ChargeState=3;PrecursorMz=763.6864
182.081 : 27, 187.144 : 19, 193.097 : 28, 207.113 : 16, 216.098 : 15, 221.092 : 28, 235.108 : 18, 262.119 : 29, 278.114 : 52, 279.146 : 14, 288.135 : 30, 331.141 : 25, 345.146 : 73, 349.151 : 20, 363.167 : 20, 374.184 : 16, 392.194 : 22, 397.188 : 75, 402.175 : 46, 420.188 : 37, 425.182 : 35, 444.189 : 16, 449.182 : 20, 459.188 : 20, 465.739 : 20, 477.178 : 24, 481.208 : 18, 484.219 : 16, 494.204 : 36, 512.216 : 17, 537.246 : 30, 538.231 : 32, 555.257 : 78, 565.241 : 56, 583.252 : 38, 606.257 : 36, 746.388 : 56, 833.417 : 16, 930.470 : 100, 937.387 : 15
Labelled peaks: 746.388 = y6; 833.417 = y7 +S; 930.470 = y8 +P; 465.739 = y8^2+; 235.108 = b2 +FS; 207.113 = a2
Possible peptides:
1) FSSQSQSTGGQTYPSPW(diox)QVGK (confidence 30%)

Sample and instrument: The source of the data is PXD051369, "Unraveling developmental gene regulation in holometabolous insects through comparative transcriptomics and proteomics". Species: Bombyx mori. Sample conditions: material: whole animal; time: egg, freshly laid (white); stage: egg. The digest was prepared with trypsin. Instrument: Orbitrap Exploris 480; fragmentation: HCD.